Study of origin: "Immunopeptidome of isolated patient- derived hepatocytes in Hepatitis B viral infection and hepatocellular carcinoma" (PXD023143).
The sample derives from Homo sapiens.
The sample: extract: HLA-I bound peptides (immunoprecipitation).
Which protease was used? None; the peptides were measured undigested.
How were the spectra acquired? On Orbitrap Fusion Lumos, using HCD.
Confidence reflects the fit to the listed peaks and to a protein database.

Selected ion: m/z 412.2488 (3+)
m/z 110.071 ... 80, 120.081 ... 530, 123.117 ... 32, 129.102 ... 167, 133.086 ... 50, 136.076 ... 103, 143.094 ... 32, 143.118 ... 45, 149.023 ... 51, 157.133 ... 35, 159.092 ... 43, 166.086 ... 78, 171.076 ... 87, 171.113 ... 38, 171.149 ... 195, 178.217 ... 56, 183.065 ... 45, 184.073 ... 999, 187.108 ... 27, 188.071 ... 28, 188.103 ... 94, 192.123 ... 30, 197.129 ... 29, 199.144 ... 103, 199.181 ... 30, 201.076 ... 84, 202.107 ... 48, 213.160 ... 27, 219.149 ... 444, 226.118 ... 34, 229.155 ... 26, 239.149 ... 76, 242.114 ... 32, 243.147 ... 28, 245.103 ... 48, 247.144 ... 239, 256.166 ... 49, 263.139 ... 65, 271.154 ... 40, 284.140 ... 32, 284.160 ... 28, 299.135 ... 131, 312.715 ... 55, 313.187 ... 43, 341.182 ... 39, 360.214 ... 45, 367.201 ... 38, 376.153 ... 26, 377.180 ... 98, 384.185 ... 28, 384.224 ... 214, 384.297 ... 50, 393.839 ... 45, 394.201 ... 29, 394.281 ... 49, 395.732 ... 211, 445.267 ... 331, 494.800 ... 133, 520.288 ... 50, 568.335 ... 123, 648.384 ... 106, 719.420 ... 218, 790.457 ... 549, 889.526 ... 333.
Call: VFVVAAKRTPF - 0.99
Monoisotopic mass: 1233.7234 Da | Protein: 3-ketoacyl-CoA thiolase, mitochondrial (ACAA2, P42765) | Protein positions: 7-17
Peak assignments: y1 166.086, y2 263.139, y4 520.288, y5 648.384, y6 719.420, y6^2 360.214, y7 790.457, y7^2 395.732, y8 889.526, y8^2 445.267, y9^2 494.800, y10^2 568.335, b2 247.144, a2 219.149, int(VA-CO) 143.118, int(VA) 171.113, int(VV-CO) 171.149, int(VV) 199.144, imm. F 120.081